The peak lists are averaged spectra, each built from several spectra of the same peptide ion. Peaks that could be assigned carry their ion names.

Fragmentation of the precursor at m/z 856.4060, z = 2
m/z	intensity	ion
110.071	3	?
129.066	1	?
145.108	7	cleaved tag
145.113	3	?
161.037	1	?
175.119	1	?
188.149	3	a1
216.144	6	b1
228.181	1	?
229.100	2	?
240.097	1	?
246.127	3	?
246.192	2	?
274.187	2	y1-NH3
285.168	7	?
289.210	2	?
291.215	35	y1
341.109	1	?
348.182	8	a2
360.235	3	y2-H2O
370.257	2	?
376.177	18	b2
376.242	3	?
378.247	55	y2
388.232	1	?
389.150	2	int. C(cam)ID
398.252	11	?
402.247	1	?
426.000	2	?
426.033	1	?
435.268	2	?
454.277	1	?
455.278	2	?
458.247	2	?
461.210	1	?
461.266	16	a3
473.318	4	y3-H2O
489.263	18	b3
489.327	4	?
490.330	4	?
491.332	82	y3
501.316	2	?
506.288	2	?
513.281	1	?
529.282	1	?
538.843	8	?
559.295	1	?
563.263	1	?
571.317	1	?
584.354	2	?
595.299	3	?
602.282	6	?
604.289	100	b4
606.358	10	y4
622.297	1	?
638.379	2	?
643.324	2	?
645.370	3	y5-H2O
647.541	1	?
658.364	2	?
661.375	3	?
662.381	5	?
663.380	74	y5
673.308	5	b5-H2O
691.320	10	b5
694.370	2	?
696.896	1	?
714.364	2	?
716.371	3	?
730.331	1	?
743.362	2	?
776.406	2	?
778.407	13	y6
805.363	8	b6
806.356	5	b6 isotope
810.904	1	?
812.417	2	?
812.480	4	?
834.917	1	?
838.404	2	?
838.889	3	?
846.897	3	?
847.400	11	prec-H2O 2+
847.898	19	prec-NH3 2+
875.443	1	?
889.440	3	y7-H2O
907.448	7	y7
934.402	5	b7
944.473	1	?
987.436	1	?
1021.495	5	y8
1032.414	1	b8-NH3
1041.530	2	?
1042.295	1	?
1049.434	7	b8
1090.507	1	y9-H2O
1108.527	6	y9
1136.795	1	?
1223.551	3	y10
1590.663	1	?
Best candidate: (itraq4)-AC(cam)IDSNEDGDLSK(itraq4)
Conf.: 0.99
Could also be: none close
Modifications: an iTRAQ 4-plex tag on the N-terminus, carbamidomethylation on C2 and an iTRAQ 4-plex tag on K13
Molecular formula: C63[13C]6H114N18[15N]2O28S
Theoretical neutral mass: 1710.7974 Da
Matched intensity: 79%
Cleavages seen: 12 of 12
Residues whose order the peaks leave open: none

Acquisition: Species sampled: Plasmodium falciparum. Frag. method: HCD.